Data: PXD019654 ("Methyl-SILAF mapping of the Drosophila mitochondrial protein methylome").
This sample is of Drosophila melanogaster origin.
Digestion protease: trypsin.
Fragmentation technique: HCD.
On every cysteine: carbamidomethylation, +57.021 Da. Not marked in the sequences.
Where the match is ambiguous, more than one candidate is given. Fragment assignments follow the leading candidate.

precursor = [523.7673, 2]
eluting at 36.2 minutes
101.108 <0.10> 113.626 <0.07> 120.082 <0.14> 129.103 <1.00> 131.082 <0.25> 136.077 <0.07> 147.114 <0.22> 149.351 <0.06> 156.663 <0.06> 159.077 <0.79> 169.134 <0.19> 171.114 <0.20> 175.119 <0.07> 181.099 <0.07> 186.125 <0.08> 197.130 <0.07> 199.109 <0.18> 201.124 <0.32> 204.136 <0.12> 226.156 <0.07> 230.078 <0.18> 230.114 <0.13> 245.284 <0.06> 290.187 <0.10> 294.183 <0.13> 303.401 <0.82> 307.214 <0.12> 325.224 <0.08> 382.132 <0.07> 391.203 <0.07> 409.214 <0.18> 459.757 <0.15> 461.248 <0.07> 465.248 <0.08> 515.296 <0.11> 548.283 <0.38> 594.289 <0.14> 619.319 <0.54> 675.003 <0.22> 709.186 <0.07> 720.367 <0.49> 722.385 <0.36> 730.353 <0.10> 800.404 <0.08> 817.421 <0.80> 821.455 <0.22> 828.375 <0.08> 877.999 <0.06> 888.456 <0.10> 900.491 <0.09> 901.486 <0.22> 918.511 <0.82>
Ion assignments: [(817.421, "y8"), (159.077, "b2"), (619.319, "y6"), (720.367, "y7"), (548.283, "y5"), (131.082, "a2"), (409.214, "y8^2+"), (230.114, "b3"), (888.456, "y9"), (461.248, "y4"), (175.119, "y1")]
Likeliest peptide: SAAPTASQTGR
Confidence: 99%
Also possible: none found
PTMs: none; Formula: C41H71N15O17; Calculated mass: 1045.5152 Da; Explained intensity: 34%; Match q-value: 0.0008; Measured neutral mass: 1045.520 Da; Residues the ladder does not order: S1-A2, Q8-G10